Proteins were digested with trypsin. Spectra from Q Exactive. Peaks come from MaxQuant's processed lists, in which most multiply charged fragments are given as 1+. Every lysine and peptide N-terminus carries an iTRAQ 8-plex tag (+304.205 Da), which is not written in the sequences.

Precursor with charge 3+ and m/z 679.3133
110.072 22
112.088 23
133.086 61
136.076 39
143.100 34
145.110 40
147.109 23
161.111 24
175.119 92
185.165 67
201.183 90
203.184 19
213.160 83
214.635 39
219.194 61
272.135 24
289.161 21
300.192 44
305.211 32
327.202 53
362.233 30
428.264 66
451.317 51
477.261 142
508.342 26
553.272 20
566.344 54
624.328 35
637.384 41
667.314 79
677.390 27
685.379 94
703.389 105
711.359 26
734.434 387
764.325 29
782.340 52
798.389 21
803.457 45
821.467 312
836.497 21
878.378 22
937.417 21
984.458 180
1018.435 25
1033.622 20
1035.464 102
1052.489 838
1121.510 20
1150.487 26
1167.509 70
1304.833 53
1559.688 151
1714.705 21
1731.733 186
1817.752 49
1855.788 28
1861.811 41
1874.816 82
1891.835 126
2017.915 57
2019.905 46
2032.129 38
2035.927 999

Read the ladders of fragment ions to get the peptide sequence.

With a charge of 3+, the precursor at m/z 679.3133 amounts to 2034.918 Da as a neutral molecule.

y series, C-terminal end first, starting from the mass of water plus a proton (19.018):
y1 175.119: +156.101 = R
y2 289.161: +114.042 = N
y4 553.272: +264.111 = possibly T + Y (order not shown)
y5 667.314: +114.042 = N
y6 782.340: +115.026 = D
y8 1052.489: +270.149 = possibly N + R (order not shown)
y9 1167.509: +115.020 = perhaps D
y 1559.688: +392.179 = a gap, left open
Last y ion to MH+: 476.24 = possibly D + G, after taking off the terminal +304.21 (order not shown)

For the b series, read from the N-terminus and start from a proton (1.007):
b1 362.233: +361.226 = G with the terminal +304.21
b2 477.261: +115.028 = D
b3 624.328: +147.067 = F
b4 711.359: +87.031 = S
b5 798.389: +87.030 = S
b 984.458: +186.069 = possibly W, or A + D, or E + G (order not shown)
b 1861.811: +877.353 = a gap, left open
Interval from the last b ion to the full peptide (MH+ less H2O): 156.10 = R

The complement of y 1167.509 lies 71.03 from b 798.389: A

The steps fix GDFSSA<gap 115.020><gap 270.149>DN<gap 264.111>NR, where a mass stands for residues that they leave open.

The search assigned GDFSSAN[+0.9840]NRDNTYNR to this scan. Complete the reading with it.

115.020 Da is N[+0.9840], whose residues add up to 115.027.
270.149 Da is NR, whose residues add up to 270.144.
264.111 Da is TY, whose residues add up to 264.111.
The peptide's calculated mass is 2034.930 Da.

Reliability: 99%
Identified fragments: imm. R-NH3 (112.088); imm. Y (136.076); y1 (175.119); y2-NH3 (272.135); y2 (289.161); whole tag (305.211); b1 (362.233); b2 (477.261); y4 (553.272); b3 (624.328); y5 (667.314); b4 (711.359); y6-H2O (764.325); y6 (782.340); b5 (798.389); b7 (984.458); y8-NH3 (1035.464); y8 (1052.489); y9-NH3 (1150.487); y9 (1167.509); y13 (1559.688); b14 (1861.811); parent (2035.927)